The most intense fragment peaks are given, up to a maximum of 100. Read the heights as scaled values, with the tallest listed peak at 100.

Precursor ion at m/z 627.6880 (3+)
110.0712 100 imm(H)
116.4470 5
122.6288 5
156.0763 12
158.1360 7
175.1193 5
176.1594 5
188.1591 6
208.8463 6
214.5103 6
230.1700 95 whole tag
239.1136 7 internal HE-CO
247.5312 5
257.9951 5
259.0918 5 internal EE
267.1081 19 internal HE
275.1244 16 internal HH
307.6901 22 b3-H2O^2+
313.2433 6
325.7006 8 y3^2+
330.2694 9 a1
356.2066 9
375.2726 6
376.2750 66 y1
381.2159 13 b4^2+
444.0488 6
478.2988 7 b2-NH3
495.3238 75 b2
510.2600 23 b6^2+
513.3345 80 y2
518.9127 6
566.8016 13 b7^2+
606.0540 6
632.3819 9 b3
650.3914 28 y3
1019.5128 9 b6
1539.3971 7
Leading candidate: K[TMT6plex]HHEEEIVHHK[TMT6plex], probability 0.60; else [TMT6plex]-KHHEEEIVHHK[TMT6plex], probability 0.40

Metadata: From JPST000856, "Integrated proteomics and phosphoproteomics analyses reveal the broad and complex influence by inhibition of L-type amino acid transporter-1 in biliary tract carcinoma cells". Sample source (organism): Homo sapiens. The sample: strain: KKU-213; material: biliary tract cancer cells; extract: whole proteome. Protease used: trypsin. The data come from Q Exactive.